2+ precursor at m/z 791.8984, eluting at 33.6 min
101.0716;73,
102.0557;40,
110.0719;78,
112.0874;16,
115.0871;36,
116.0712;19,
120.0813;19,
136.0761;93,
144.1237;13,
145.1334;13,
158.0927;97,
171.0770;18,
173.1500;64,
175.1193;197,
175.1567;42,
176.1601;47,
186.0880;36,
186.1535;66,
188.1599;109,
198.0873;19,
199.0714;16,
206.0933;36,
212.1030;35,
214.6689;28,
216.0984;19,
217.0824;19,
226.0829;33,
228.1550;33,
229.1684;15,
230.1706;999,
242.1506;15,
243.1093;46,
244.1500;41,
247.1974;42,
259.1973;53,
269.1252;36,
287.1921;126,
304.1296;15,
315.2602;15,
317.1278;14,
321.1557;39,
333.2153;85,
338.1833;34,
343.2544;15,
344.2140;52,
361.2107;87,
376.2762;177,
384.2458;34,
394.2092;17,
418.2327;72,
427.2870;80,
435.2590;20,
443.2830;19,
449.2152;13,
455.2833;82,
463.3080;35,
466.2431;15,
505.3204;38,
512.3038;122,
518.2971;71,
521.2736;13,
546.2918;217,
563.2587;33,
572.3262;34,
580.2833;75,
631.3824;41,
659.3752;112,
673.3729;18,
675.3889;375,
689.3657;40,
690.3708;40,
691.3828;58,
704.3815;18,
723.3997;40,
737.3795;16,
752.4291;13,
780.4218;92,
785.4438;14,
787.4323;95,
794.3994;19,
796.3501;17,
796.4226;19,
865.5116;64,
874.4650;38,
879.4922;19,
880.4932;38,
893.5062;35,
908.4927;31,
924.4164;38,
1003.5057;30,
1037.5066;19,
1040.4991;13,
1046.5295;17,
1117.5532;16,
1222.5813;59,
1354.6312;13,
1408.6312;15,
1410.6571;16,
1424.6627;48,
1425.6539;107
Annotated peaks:
y1 +R: 175.1193
y2 +Y: 338.1833
y3 +Q: 466.2431
y4 +N: 580.2833
y7 +QSE: 924.4164
y8 +L: 1037.5066
y10 +GQ: 1222.5813
b1 +(+229.16)-M: 361.2107
b2 +G: 418.2327
b3 +Q: 546.2918
b4 +L: 659.3752
b5 +Q: 787.4323
b6 +S: 874.4650
b7 +E: 1003.5057
b8 +N: 1117.5532
y1-NH3: 158.0927
y2-NH3: 321.1557
y3-NH3: 449.2152
y4-NH3: 563.2587
a1: 333.2153
a3: 518.2971
a4: 631.3824
imm. Q: 101.0716
imm. E: 102.0557
imm. R-NH3: 112.0874
imm. Y: 136.0761
cleaved tag: 230.1706
Leading candidate: (+229.16)-MGQLQSENQYR
Match confidence: high, 99%
Next best: -
PTMs: a TMT 6/10/11-plex tag on the N-terminus; Formula: C63[13C]4H108N19[15N]O22S; Matched intensity: 46%; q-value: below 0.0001; Measured neutral mass: 1581.782 Da; Stretches of unproven order: none

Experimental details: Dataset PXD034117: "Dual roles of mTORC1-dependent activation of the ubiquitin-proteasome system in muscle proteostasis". Sample: Mus musculus. Protease for the digest: trypsin. Analysis was carried out on Q Exactive HF.